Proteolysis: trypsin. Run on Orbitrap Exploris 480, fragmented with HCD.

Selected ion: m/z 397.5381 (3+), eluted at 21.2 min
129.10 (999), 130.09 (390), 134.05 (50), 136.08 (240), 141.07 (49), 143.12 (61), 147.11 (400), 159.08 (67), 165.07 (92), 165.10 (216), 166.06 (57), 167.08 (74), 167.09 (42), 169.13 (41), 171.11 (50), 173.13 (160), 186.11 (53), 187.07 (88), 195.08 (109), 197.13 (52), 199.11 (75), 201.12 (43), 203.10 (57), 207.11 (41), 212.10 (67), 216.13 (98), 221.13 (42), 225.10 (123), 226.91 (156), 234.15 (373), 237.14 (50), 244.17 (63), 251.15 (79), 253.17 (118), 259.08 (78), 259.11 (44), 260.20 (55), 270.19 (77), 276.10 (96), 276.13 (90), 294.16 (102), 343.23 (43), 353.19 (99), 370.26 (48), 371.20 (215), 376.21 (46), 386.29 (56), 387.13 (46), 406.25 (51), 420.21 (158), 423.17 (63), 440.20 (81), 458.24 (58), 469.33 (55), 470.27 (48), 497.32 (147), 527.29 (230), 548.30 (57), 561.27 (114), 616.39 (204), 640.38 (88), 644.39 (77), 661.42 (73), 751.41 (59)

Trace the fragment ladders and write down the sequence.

The neutral mass is 1189.592 Da for the 3+ precursor at m/z 397.5381.

From the C-terminus, the y series, with water plus one proton (19.018) as its origin:
y1 147.11: +128.09 = K
y2 234.15: +87.04 = S
y3 371.20: +137.05 = H
y4 470.27: +99.07 = V
y5 527.29: +57.02 = G
y6 640.38: +113.09 = L/I
Last y ion to whole peptide (MH+): 550.22 = an unassigned stretch

The b series is read from the N-terminus and starts from a proton (1.007):
b2 276.13: +275.12 = maybe F + Q, or K + M(+15.99); order not shown
b3 423.17: +147.04 = M(+15.99)

From b 423.17, y 640.38 and the neutral mass: 128.06 = Q

Result: (275.12 Da)M[Oxidation]QLGVHSK, incomplete where a mass is shown. Leu and Ile weigh the same, so both are written L.

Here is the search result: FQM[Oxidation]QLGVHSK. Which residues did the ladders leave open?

Gap 275.12 -> FQ (275.127)
Calculated mass 1189.591 Da; observed 1189.592 Da.

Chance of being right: 0.99
Fragment ions: y1-H2O (129.10), y1 (147.11), y1-NH3 (130.09), y2 (234.15), y5 (527.29), y3 (371.20), GVH internal (294.16), y3-H2O (353.19), y2-H2O (216.13), b2 (276.13), y6 (640.38), b3 (423.17), y7-NH3 (751.41), y8^2 (458.24), y3^2 (186.11), y4 (470.27), y7-NH3^2 (376.21), b2-NH3 (259.11)